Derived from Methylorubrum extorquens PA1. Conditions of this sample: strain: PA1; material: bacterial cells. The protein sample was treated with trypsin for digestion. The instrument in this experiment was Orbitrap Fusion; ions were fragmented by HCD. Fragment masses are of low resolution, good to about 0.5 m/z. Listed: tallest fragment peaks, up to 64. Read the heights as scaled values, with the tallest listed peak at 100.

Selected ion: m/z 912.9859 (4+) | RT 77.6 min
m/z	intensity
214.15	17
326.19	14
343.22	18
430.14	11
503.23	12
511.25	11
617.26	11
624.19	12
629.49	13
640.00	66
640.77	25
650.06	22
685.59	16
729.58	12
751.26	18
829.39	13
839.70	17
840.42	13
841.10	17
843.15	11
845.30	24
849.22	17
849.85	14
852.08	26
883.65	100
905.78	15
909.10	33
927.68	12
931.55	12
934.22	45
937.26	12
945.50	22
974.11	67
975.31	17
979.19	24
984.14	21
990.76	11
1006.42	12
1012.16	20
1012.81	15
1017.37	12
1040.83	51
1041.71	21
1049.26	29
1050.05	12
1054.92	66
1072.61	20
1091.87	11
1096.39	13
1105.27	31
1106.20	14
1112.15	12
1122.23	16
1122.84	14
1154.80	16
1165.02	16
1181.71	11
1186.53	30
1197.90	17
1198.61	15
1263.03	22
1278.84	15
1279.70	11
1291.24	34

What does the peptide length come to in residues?
A total of 34 residues.

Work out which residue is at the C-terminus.
It is arginine (R).

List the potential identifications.
SADTINLTADPNRVPHPAVTGDKPPLEILLC[Carbamidomethyl]APR [99%]

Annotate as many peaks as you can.
326.19 -> y3-NH3 | 343.22 -> y3 | 503.23 -> y4 | 640.00 -> y11++ | 729.58 -> y6 | 840.42 -> y15++ | 852.08 -> b16++ | 883.65 -> y24+++ | 945.50 -> y26+++ | 974.11 -> y18++ | 979.19 -> y27+++ | 1012.16 -> b29+++ | 1054.92 -> y29+++ | 1122.23 -> b22++ | 1181.71 -> y10 | 1186.53 -> b23++ | 1278.84 -> y11 | 1279.70 -> y11 isotope

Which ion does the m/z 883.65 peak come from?
The peak at m/z 883.65 is the ion y24+++, which here means the last 24 residues (PNRVPHPAVTGDKPPLEILLCAPR), charge 3+.

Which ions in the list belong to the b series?
b16, b22, b23 and b29.